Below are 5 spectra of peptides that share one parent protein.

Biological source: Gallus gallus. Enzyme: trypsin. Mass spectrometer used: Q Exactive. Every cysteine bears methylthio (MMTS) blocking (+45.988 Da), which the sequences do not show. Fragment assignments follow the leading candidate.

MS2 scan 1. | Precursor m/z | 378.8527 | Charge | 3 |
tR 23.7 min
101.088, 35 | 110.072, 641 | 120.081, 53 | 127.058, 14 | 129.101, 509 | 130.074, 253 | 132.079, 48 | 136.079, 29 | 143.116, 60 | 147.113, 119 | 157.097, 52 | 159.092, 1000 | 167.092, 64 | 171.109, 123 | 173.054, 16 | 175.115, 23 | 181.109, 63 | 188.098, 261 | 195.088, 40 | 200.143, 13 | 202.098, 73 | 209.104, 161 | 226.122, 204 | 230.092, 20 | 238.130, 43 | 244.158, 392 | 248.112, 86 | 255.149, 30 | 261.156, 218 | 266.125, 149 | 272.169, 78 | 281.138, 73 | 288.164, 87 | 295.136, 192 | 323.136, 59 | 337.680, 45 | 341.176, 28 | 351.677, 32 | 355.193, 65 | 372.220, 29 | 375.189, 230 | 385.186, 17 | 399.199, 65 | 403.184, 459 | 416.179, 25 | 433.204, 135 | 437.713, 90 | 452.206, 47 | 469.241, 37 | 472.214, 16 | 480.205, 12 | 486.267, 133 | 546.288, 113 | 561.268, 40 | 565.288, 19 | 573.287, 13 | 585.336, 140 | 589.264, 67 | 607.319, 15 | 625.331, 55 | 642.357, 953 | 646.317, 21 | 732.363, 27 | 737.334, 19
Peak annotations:
| m/z | ion |
|---|---|
| 147.11 | y1 +K |
| 261.16 | y2 +N |
| 433.20 | y4 +GD |
| 546.29 | y5 +L |
| 732.36 | y6 +W |
| 209.10 | b2 +HA |
| 266.13 | b3 +G |
| 403.18 | b4 +H |
| 202.10 | b4++ |
| 589.26 | b5 +W |
| 295.14 | b5++ |
| 351.68 | b6++ +L |
| 129.10 | y1-H2O |
| 416.18 | y4-NH3 |
| 248.11 | b3-H2O |
| 181.11 | a2 |
| 238.13 | a3 |
| 375.19 | a4 |
| 561.27 | a5 |
| 167.09 | int GH-CO |
| 173.05 | int GD |
| 195.09 | int GH |
| 452.21 | int AGHW |
| 110.07 | imm. H |
| 159.09 | imm. W |
Peptide: HAGHWLGDNK
Probability correct: 99%

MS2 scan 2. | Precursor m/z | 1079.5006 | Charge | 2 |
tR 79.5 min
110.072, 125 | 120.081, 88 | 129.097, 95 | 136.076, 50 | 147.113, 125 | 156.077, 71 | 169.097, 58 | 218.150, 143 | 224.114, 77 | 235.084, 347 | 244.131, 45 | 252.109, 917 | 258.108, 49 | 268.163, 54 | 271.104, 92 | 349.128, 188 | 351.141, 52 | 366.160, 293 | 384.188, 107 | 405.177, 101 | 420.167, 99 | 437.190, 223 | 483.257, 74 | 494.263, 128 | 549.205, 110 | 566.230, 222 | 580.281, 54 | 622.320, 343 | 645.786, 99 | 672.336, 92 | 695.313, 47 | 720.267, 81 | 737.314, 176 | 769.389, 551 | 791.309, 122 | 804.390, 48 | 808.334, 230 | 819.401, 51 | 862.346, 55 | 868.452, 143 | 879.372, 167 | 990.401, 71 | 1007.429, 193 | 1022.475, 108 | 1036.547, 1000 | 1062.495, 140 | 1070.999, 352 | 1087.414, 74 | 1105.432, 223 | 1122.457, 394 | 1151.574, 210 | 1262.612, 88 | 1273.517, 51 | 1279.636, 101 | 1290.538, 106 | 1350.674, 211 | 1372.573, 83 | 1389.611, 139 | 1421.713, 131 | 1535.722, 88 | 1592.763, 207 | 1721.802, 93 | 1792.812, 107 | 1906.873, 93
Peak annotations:
| m/z | ion |
|---|---|
| 147.11 | y1 +K |
| 218.15 | y2 +A |
| 494.26 | y4 +EF |
| 622.32 | y6 +GA |
| 769.39 | y7 +F |
| 868.45 | y8 +V |
| 1036.55 | y10 +PA |
| 1151.57 | y11 +D |
| 1279.64 | y12 +Q |
| 1350.67 | y13 +A |
| 1421.71 | y14 +A |
| 1592.76 | y16 +GN |
| 1721.80 | y17 +E |
| 1906.87 | y19 +NA |
| 1022.48 | y20++ +H |
| 252.11 | b2 +NH |
| 437.19 | b4 +NA |
| 566.23 | b5 +E |
| 808.33 | b8 +GNA |
| 879.37 | b9 +A |
| 1007.43 | b10 +Q |
| 1122.46 | b11 +D |
| 1290.54 | b13 +PA |
| 645.79 | b13++ |
| 1389.61 | b14 +V |
| 695.31 | b14++ |
| 1262.61 | y12-NH3 |
| 235.08 | b2-NH3 |
| 349.13 | b3-NH3 |
| 420.17 | b4-NH3 |
| 549.21 | b5-NH3 |
| 720.27 | b7-NH3 |
| 791.31 | b8-NH3 |
| 862.35 | b9-NH3 |
| 990.40 | b10-NH3 |
| 1105.43 | b11-NH3 |
| 1273.52 | b13-NH3 |
| 1372.57 | b14-NH3 |
| 224.11 | a2 |
| 1071.00 | precursor-NH3++ |
| 169.10 | int PA |
| 258.11 | int AEG |
| 268.16 | int PAV |
| 405.18 | int FGAE |
| 110.07 | imm. H |
| 120.08 | imm. F |
Peptide: NHNAEGNAAQDPAVFGAEFAK
Probability correct: 99%

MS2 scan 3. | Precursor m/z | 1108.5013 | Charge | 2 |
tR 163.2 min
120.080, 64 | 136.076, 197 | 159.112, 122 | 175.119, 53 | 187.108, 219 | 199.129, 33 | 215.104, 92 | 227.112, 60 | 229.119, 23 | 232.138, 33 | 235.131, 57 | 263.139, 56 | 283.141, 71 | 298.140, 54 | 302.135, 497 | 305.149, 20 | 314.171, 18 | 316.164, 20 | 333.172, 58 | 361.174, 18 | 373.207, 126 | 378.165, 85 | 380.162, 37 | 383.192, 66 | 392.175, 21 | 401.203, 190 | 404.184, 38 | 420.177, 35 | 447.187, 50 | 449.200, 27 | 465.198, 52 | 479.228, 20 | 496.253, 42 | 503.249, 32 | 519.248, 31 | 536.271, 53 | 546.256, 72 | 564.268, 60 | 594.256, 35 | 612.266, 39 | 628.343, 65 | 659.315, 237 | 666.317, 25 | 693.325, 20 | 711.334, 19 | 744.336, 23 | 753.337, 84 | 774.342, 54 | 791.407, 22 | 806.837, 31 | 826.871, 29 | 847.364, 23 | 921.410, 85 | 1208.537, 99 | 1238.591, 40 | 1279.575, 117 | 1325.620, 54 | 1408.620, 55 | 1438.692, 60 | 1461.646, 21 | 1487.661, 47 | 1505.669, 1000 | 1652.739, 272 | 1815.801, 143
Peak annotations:
| m/z | ion |
|---|---|
| 175.12 | y1 +R |
| 232.14 | y2 +G |
| 496.25 | y4 +YT |
| 659.32 | y5 +Y |
| 774.34 | y6 +D |
| 921.41 | y7 +F |
| 1208.54 | y9 +TW |
| 1279.58 | y10 +A |
| 1408.62 | y11 +E |
| 1505.67 | y12 +P |
| 753.34 | y12++ |
| 1652.74 | y13 +F |
| 826.87 | y13++ |
| 1815.80 | y14 +Y |
| 187.11 | b2 +SV |
| 302.14 | b3 +D |
| 401.20 | b4 +V |
| 564.27 | b5 +Y |
| 711.33 | b6 +F |
| 316.16 | y3-NH3 |
| 479.23 | y4-NH3 |
| 1487.66 | y12-H2O |
| 744.34 | y12-H2O++ |
| 383.19 | b4-H2O |
| 546.26 | b5-H2O |
| 693.33 | b6-H2O |
| 159.11 | a2 |
| 373.21 | a4 |
| 536.27 | a5 |
| 215.10 | int VD |
| 263.14 | int VY |
| 298.14 | int PEA |
| 314.17 | int VDV |
| 378.17 | int DVY |
| 120.08 | imm. F |
| 136.08 | imm. Y |
Peptide: SVDVYFPEATWFDYYTGR
Probability correct: 99%
Another precursor seems to contribute: DLYANTVLSGGTTMYPGIADR (2+, m/z 1108.04): b2 229.12, y6 628.34, y7 791.41, y12 1238.59, y13 1325.62, y14 1438.69

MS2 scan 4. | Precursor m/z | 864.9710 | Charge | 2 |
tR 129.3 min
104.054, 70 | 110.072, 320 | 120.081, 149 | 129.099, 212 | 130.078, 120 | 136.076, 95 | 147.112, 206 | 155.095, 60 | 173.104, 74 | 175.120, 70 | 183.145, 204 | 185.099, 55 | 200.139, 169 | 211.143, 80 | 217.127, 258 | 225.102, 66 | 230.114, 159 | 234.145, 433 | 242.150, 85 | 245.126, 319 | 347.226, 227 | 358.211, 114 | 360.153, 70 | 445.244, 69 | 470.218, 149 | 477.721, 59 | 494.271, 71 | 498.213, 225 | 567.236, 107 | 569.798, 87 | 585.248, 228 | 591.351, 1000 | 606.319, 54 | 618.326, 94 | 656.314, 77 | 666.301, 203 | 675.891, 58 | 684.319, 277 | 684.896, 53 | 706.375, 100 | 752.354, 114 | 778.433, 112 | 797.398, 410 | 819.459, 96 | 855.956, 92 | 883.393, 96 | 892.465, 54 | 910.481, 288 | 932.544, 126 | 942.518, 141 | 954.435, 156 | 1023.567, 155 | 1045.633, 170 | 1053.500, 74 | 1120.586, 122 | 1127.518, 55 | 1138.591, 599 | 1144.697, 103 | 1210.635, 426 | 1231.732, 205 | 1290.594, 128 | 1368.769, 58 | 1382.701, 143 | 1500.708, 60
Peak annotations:
| m/z | ion |
|---|---|
| 147.11 | y1 +K |
| 234.15 | y2 +S |
| 347.23 | y3 +I |
| 591.35 | y5 +PF |
| 706.38 | y6 +D |
| 819.46 | y7 +L |
| 932.54 | y8 +I |
| 1045.63 | y9 +I |
| 1144.70 | y10 +V |
| 1231.73 | y11 +S |
| 1368.77 | y12 +H |
| 684.90 | y12++ |
| 230.11 | b3 +TAG |
| 498.21 | b5 +MH |
| 585.25 | b6 +S |
| 684.32 | b7 +V |
| 797.40 | b8 +I |
| 910.48 | b9 +I |
| 1023.57 | b10 +L |
| 1138.59 | b11 +D |
| 569.80 | b11++ |
| 618.33 | b12++ +P |
| 1382.70 | b13 +F |
| 675.89 | y12-H2O++ |
| 567.24 | b6-H2O |
| 666.30 | b7-H2O |
| 892.47 | b9-H2O |
| 1120.59 | b11-H2O |
| 470.22 | a5 |
| 656.31 | a7 |
| 855.96 | precursor-H2O++ |
| 358.21 | int PFI |
| 360.15 | int DPF |
| 445.24 | int PFIS |
| 104.05 | imm. M |
| 110.07 | imm. H |
| 120.08 | imm. F |
Peptide: TAGMHSVIILDPFISK
Probability correct: 99%
Another precursor seems to contribute: HGLEVSEMAVSELPGNPNAVWTVR (3+, m/z 864.76): y1 175.12, b7 752.35, b8 883.39, y8 942.52, b9 954.44, b10 1053.50, y11 1210.64

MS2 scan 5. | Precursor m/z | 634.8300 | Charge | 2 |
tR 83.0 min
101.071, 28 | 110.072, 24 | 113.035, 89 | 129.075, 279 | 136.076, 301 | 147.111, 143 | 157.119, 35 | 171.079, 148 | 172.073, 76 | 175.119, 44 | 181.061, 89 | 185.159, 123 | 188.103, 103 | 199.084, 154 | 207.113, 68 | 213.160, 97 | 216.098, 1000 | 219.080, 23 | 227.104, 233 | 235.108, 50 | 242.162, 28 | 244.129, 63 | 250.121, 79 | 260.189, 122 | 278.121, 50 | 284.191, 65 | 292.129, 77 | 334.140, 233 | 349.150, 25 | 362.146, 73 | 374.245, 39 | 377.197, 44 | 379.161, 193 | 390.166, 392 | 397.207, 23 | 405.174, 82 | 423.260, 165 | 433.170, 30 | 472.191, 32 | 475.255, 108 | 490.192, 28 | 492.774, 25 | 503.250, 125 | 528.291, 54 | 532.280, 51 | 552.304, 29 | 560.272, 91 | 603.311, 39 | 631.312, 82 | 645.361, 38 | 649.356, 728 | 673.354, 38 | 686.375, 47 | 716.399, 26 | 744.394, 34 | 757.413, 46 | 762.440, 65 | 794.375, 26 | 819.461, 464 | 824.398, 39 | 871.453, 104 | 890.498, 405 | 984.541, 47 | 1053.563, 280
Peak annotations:
| m/z | ion |
|---|---|
| 147.11 | y1 +K |
| 423.26 | y3 +YI |
| 552.30 | y4 +E |
| 649.36 | y5 +P |
| 762.44 | y6 +L |
| 819.46 | y7 +G |
| 890.50 | y8 +A |
| 1053.56 | y9 +Y |
| 216.10 | b2 +TN |
| 379.16 | b3 +Y |
| 433.17 | b4-NH3 |
| 490.19 | b5-NH3 |
| 188.10 | a2 |
| 207.11 | int YA-CO |
| 227.10 | int PE |
| 235.11 | int YA |
| 292.13 | int YAG |
| 349.15 | int NYA |
| 390.17 | int PEY |
| 397.21 | int GLPE |
| 503.25 | int LPEY |
| 136.08 | imm. Y |
Peptide: TNYAGLPEYIK
Probability correct: 99%

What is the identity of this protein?
Uncharacterized protein (SIIL, A0A8V0Y3X9).

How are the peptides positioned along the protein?
TNYAGLPEYIK (238-248), TAGMHSVIILDPFISK (252-267), HAGHWLGDNK (430-439), NHNAEGNAAQDPAVFGAEFAK (494-514), SVDVYFPEATWFDYYTGR (583-600).

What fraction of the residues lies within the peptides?
Coverage: 76 of 760 residues, 10%.